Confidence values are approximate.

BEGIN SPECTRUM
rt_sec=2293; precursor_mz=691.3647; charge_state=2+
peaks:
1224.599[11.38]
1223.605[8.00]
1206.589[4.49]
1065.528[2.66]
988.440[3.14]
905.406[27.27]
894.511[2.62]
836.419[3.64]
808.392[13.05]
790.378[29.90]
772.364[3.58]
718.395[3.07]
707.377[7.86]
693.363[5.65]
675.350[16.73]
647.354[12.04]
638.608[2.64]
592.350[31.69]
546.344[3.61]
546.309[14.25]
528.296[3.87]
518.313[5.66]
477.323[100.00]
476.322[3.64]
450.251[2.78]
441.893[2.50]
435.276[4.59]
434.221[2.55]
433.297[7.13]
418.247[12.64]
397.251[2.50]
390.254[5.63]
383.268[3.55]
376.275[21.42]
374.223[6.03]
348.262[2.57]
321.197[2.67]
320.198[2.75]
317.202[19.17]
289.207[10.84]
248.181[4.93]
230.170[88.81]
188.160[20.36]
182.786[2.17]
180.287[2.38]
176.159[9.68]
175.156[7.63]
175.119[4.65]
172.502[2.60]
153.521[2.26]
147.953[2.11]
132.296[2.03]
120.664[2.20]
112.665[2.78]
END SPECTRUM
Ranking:
  [+229.1629]-STQEN[+0.9840]N[+0.9840]TK[+229.1629] [confident]
Formula: C51[13C]8H98N12[15N]2O23 | Theoretical neutral mass: 1380.7138 Da | Precursor mass error: +0.7 ppm | Cleavages seen: 7 of 7 | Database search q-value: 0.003 | Protein match: Nucleolysin TIAR (TIAL1, Q01085) | Taxon: Homo sapiens | Stretches of unproven order: none
Fragment annotation: 376.28: y1 | 477.32: y2 | 592.35: y3 | 707.38: y4 | 836.42: y5 | 1065.53: y7 | 317.20: b1 | 418.25: b2 | 546.31: b3 | 675.35: b4 | 790.38: b5 | 905.41: b6 | 528.30: b3-H2O | 772.36: b5-H2O | 988.44: b7-H2O | 289.21: a1 | 390.25: a2 | 518.31: a3 | 647.35: a4 | 230.17: intact tag

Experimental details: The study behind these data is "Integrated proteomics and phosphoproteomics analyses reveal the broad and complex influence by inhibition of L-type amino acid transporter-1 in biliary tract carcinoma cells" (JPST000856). The sample was sourced from Homo sapiens. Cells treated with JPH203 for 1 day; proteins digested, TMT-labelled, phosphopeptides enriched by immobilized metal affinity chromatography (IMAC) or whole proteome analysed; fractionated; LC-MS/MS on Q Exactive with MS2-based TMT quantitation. Recorded for this sample: strain: KKU-213; material: biliary tract cancer cells; extract: whole proteome. Protein cleavage by trypsin. Instrument | Q Exactive.